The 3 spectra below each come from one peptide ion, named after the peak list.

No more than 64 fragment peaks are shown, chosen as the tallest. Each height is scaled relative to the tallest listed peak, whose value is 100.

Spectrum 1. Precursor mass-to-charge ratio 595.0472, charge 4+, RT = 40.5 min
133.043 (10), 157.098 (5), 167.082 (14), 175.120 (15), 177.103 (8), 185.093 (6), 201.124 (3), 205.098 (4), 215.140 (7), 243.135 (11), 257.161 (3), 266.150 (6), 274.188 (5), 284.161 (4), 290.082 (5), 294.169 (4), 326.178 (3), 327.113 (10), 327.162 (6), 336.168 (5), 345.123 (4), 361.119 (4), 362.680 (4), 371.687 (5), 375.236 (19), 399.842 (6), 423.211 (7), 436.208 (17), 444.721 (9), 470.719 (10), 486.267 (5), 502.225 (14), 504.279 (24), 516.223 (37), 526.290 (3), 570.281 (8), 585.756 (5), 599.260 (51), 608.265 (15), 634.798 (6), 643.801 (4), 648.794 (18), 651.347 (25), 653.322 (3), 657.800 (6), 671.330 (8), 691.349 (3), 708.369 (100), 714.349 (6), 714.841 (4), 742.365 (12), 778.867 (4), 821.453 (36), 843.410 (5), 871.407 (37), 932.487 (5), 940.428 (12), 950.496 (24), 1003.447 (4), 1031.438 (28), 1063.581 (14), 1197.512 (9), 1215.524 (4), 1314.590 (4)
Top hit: RHEFTAEC[+57.0215]PSVLELGFETVR
Chance of being right: 0.99
Matched peaks:
133.043 (10) <immonium C(cam)>, 157.098 (5) <PS-CO internal>, 167.082 (14) <PS-H2O internal>, 175.120 (15) <y1>, 177.103 (8) <GF-CO internal>, 185.093 (6) <PS internal>, 201.124 (3) <TV internal>, 205.098 (4) <GF internal>, 215.140 (7) <LE-CO internal>, 243.135 (11) <LE internal>, 257.161 (3) <y2-NH3>, 266.150 (6) <PSV-H2O internal>, 274.188 (5) <y2>, 284.161 (4) <PSV internal>, 290.082 (5) <EC[+57.0215] internal>, 294.169 (4) <b2>, 326.178 (3) <y5 2+>, 327.113 (10) <C[+57.0215]PS-H2O internal>, 327.162 (6) <b5-H2O 2+>, 336.168 (5) <b5 2+>, 345.123 (4) <C[+57.0215]PS internal>, 361.119 (4) <AEC[+57.0215] internal>, 362.680 (4) <b6-H2O 2+>, 371.687 (5) <b6 2+>, 375.236 (19) <y3>, 399.842 (6) <none>, 423.211 (7) <b3>, 436.208 (17) <b7 2+>, 444.721 (9) <none>, 470.719 (10) <none>, 486.267 (5) <y4-H2O>, 502.225 (14) <none>, 504.279 (24) <y4>, 516.223 (37) <b8 2+>, 526.290 (3) <PSVLE internal>, 570.281 (8) <b4>, 585.756 (5) <none>, 599.260 (51) <b10-H2O 2+>, 608.265 (15) <b10 2+>, 634.798 (6) <none>, 643.801 (4) <none>, 648.794 (18) <b11-H2O 2+>, 651.347 (25) <y5>, 653.322 (3) <b5-H2O>, 657.800 (6) <b11 2+>, 671.330 (8) <b5>, 691.349 (3) <y6-NH3>, 708.369 (100) <y6>, 714.349 (6) <b12 2+>, 714.841 (4) <none>, 742.365 (12) <b6>, 778.867 (4) <b13 2+>, 821.453 (36) <y7>, 843.410 (5) <a7>, 871.407 (37) <b7>, 932.487 (5) <y8-H2O>, 940.428 (12) <none>, 950.496 (24) <y8>, 1003.447 (4) <a8>, 1031.438 (28) <b8>, 1063.581 (14) <y9>, 1197.512 (9) <b10-H2O>, 1215.524 (4) <b10>, 1314.590 (4) <b11>

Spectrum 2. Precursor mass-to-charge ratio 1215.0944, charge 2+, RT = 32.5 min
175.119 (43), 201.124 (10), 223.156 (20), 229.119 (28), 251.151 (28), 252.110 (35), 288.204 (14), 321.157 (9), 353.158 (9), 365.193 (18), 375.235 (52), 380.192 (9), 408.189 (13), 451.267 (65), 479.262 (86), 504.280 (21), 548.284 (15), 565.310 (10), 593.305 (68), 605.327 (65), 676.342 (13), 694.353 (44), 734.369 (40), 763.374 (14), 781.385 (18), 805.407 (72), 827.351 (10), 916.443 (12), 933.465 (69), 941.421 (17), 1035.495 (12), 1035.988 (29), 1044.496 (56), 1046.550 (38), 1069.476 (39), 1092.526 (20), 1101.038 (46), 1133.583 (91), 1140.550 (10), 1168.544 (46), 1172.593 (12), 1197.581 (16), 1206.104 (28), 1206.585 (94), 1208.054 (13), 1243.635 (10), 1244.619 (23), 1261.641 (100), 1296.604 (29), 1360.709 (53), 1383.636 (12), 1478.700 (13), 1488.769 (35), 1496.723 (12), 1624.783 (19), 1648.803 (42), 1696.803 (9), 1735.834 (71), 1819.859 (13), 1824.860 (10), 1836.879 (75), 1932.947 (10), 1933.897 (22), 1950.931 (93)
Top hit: VELHNTSC[+57.0215]QVQSLQAETESLR
Chance of being right: 0.99
Matched peaks:
175.119 (43) <y1>, 201.124 (10) <a2>, 223.156 (20) <LH-CO internal>, 229.119 (28) <b2>, 251.151 (28) <LH internal>, 252.110 (35) <HN internal>, 288.204 (14) <y2>, 321.157 (9) <none>, 353.158 (9) <HNT internal>, 365.193 (18) <LHN internal>, 375.235 (52) <y3>, 380.192 (9) <ELH internal>, 408.189 (13) <none>, 451.267 (65) <a4>, 479.262 (86) <b4>, 504.280 (21) <y4>, 548.284 (15) <none>, 565.310 (10) <a5>, 593.305 (68) <b5>, 605.327 (65) <y5>, 676.342 (13) <b6-H2O>, 694.353 (44) <b6>, 734.369 (40) <y6>, 763.374 (14) <b7-H2O>, 781.385 (18) <b7>, 805.407 (72) <y7>, 827.351 (10) <none>, 916.443 (12) <y8-NH3>, 933.465 (69) <y8>, 941.421 (17) <b8>, 1035.495 (12) <y18-H2O 2+>, 1035.988 (29) <y18-NH3 2+>, 1044.496 (56) <y18 2+>, 1046.550 (38) <y9>, 1069.476 (39) <b9>, 1092.526 (20) <y19-NH3 2+>, 1101.038 (46) <y19 2+>, 1133.583 (91) <y10>, 1140.550 (10) <a10>, 1168.544 (46) <b10>, 1172.593 (12) <none>, 1197.581 (16) <none>, 1206.104 (28) <none>, 1206.585 (94) <precursor-NH3 2+>, 1208.054 (13) <none>, 1243.635 (10) <y11-H2O>, 1244.619 (23) <y11-NH3>, 1261.641 (100) <y11>, 1296.604 (29) <b11>, 1360.709 (53) <y12>, 1383.636 (12) <b12>, 1478.700 (13) <b13-H2O>, 1488.769 (35) <y13>, 1496.723 (12) <b13>, 1624.783 (19) <b14>, 1648.803 (42) <y14>, 1696.803 (9) <none>, 1735.834 (71) <y15>, 1819.859 (13) <y16-NH3>, 1824.860 (10) <b16>, 1836.879 (75) <y16>, 1932.947 (10) <none>, 1933.897 (22) <y17-NH3>, 1950.931 (93) <y17>

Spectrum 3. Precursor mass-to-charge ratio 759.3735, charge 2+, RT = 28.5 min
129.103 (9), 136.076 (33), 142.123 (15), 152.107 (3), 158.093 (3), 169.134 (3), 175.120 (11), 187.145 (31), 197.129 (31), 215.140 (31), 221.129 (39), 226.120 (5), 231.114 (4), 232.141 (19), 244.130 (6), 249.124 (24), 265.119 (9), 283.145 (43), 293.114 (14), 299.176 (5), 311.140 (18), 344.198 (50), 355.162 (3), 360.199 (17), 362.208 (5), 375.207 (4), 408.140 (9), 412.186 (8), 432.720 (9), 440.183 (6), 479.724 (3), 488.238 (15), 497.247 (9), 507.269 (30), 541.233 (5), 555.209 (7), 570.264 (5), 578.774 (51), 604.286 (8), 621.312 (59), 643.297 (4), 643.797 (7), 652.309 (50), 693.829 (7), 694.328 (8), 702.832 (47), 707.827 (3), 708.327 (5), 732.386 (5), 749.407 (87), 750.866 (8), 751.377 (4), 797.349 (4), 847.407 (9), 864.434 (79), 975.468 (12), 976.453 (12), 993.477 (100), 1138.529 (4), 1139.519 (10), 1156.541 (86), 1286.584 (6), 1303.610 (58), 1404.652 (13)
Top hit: ITFYEDKNFQGR
Chance of being right: 0.99
Matched peaks:
129.103 (9) <none>, 136.076 (33) <immonium Y>, 142.123 (15) <none>, 152.107 (3) <none>, 158.093 (3) <y1-NH3>, 169.134 (3) <none>, 175.120 (11) <y1>, 187.145 (31) <a2>, 197.129 (31) <b2-H2O>, 215.140 (31) <b2>, 221.129 (39) <TF-CO internal>, 226.120 (5) <none>, 231.114 (4) <TF-H2O internal>, 232.141 (19) <y2>, 244.130 (6) <DK internal>, 249.124 (24) <TF internal>, 265.119 (9) <YE-CO internal>, 283.145 (43) <FY-CO internal>, 293.114 (14) <YE internal>, 299.176 (5) <none>, 311.140 (18) <FY internal>, 344.198 (50) <b3-H2O>, 355.162 (3) <none>, 360.199 (17) <y3>, 362.208 (5) <b3>, 375.207 (4) <y6 2+>, 408.140 (9) <YED internal>, 412.186 (8) <TFY internal>, 432.720 (9) <y7 2+>, 440.183 (6) <FYE internal>, 479.724 (3) <none>, 488.238 (15) <y8-H2O 2+>, 497.247 (9) <y8 2+>, 507.269 (30) <y4>, 541.233 (5) <TFYE internal>, 555.209 (7) <FYED internal>, 570.264 (5) <y9-NH3 2+>, 578.774 (51) <y9 2+>, 604.286 (8) <y5-NH3>, 621.312 (59) <y5>, 643.297 (4) <y10-H2O 2+>, 643.797 (7) <none>, 652.309 (50) <y10 2+>, 693.829 (7) <y11-H2O 2+>, 694.328 (8) <y11-H2O 2+ iso1>, 702.832 (47) <y11 2+>, 707.827 (3) <none>, 708.327 (5) <none>, 732.386 (5) <y6-NH3>, 749.407 (87) <y6>, 750.866 (8) <precursor-NH3 2+>, 751.377 (4) <none>, 797.349 (4) <none>, 847.407 (9) <y7-NH3>, 864.434 (79) <y7>, 975.468 (12) <y8-H2O>, 976.453 (12) <y8-NH3>, 993.477 (100) <y8>, 1138.529 (4) <y9-H2O>, 1139.519 (10) <y9-NH3>, 1156.541 (86) <y9>, 1286.584 (6) <none>, 1303.610 (58) <y10>, 1404.652 (13) <y11>

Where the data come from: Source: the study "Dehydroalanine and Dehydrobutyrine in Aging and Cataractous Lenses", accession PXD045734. Taxon: Homo sapiens. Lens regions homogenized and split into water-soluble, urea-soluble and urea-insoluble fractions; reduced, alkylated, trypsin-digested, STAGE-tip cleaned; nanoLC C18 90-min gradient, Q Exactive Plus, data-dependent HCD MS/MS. Sample details: material: lens fiber cells; extract: urea-insoluble fraction. The digesting enzyme was trypsin. Fragmentation technique: HCD.